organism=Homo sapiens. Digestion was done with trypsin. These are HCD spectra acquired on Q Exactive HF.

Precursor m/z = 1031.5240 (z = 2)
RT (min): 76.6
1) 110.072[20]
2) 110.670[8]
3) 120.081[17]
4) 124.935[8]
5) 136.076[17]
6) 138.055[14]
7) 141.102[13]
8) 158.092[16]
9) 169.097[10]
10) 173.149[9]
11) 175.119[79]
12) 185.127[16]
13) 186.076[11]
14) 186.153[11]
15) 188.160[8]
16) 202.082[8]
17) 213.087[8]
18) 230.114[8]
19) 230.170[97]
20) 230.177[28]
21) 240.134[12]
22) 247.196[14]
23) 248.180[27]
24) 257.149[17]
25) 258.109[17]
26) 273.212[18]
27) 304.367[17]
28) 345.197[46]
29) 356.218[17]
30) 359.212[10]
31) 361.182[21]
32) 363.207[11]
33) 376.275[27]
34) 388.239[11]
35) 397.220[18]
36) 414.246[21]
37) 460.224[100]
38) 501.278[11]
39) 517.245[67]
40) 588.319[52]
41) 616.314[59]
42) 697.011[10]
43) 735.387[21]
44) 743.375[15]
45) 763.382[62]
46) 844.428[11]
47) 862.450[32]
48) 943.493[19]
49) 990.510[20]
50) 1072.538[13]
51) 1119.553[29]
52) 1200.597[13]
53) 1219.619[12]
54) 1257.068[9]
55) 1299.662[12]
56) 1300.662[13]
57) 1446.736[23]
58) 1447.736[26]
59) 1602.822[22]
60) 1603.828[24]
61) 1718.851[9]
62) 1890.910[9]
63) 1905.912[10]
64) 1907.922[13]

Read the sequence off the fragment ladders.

Precursor neutral mass is 2061.033 Da (m/z 1031.5240, charge state 2+).

y ladder, read from the C-terminal end, beginning with water plus a proton (19.018):
y1 175.119: +156.101 = R
y? 414.246: +239.127 = an unresolved gap
y? 501.278: +87.032 = S
y? 743.375: +242.097 = possibly N + Q (order not shown)
y? 844.428: +101.053 = T
y? 943.493: +99.065 = V
y? 1072.538: +129.045 = E
y? 1200.597: +128.059 = Q
y? 1299.662: +99.065 = V
y? 1446.736: +147.074 = F
y? 1602.822: +156.086 = possibly R, or G + V (order not shown)
From the final y ion to the whole peptide (MH+): 459.22 = maybe D + D, after taking off the terminal +229.16

The b ladder begins at 1.007 (a proton) and is read from the N-terminus:
b1 345.197: +344.190 = D with the terminal +229.16
b2 460.224: +115.027 = D
b3 517.245: +57.021 = G
b4 616.314: +99.069 = V
b5 763.382: +147.068 = F
b6 862.450: +99.068 = V
b7 990.510: +128.060 = Q
b8 1119.553: +129.043 = E
b? 1447.736: +328.183 = an unresolved gap

Given the precursor mass, the b ion at 1447.736 and the y ion at 743.375 break bonds that are 128.06 apart: Q
Given the precursor mass, the b ion at 1447.736 and the y ion at 501.278 break bonds that are 114.03 apart: N

That gives [+229.1629]-DDGVFVQEVTQNS[gap 239.127]R; these steps do not settle the rest.

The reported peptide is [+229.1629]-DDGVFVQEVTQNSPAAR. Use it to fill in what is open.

- PAA: calculated 239.127, observed 239.127
Its calculated mass is 2061.033 Da, and the precursor gives 2061.033.

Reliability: very high, 99%
Peak annotations:
m/z 460.224: b2
m/z 230.170: cleaved tag
m/z 175.119: y1
m/z 517.245: b3
m/z 763.382: b5
m/z 616.314: b4
m/z 588.319: a4
m/z 345.197: b1
m/z 862.450: b6
m/z 1119.553: b8
m/z 1447.736: b11
m/z 1603.828: y15+i
m/z 1446.736: y13
m/z 1602.822: y15
m/z 414.246: y4
m/z 735.387: a5
m/z 990.510: b7
m/z 943.493: y9
m/z 397.220: y4-17
m/z 120.081: imm F
m/z 258.109: int. QE
m/z 158.092: y1-17
m/z 743.375: y7
m/z 1200.597: y11
m/z 141.102: int. PA-28
m/z 1072.538: y10
m/z 1300.662: y12+i
m/z 1299.662: y12
m/z 240.134: int. PAA
m/z 501.278: y5
m/z 844.428: y8
m/z 169.097: int. PA
m/z 202.082: int. NS
m/z 230.114: int. TQ